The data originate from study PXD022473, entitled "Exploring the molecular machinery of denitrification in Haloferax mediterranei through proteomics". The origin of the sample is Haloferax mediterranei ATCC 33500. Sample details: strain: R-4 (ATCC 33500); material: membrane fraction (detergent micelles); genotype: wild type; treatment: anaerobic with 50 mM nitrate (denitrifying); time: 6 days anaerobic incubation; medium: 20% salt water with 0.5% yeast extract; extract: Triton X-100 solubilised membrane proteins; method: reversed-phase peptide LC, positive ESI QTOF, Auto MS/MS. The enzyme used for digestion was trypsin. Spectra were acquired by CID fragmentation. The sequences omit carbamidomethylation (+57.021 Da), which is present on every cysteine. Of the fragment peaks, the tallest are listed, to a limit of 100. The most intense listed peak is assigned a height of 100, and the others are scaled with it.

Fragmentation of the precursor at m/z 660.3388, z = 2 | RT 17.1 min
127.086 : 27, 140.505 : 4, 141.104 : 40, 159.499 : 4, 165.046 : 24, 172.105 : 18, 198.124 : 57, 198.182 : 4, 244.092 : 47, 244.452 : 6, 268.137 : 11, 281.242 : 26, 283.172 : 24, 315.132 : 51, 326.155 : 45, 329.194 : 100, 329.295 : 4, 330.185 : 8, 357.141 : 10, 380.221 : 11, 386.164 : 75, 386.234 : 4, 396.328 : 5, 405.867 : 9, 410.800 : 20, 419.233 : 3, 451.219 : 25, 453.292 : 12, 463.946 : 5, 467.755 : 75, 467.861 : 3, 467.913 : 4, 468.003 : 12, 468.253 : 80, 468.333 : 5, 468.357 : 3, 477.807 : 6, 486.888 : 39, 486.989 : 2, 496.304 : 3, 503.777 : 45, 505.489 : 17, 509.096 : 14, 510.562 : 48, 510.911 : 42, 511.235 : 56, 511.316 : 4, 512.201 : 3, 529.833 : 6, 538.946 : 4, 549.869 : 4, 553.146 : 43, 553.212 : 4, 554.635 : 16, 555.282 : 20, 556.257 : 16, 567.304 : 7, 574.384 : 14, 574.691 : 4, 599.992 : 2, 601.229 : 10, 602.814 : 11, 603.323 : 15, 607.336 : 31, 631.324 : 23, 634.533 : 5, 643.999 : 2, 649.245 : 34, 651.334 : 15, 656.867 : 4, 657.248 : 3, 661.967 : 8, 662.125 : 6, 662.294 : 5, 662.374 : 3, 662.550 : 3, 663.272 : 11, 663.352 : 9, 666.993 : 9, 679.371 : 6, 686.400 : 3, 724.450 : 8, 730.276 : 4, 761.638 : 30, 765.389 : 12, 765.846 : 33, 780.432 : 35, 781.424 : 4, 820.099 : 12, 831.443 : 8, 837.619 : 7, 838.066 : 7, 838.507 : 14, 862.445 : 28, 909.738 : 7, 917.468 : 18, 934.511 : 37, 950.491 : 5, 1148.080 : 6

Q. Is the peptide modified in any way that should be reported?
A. No, none to report.

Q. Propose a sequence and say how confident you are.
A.
- DAGAAPGPKPEPGR (0.99)

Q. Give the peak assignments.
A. {"b3": 244.092, "b4": 315.132, "y3": 329.194, "b5": 386.164, "y8++": 419.233, "y9++": 467.755, "y5": 555.282, "y12++": 567.304, "y13++": 602.814, "precursor-H2O++": 651.334, "b9": 765.389, "y7": 780.432, "b10": 862.445, "y9-NH3": 917.468, "y9": 934.511}

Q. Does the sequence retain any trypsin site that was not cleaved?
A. No missed cleavages.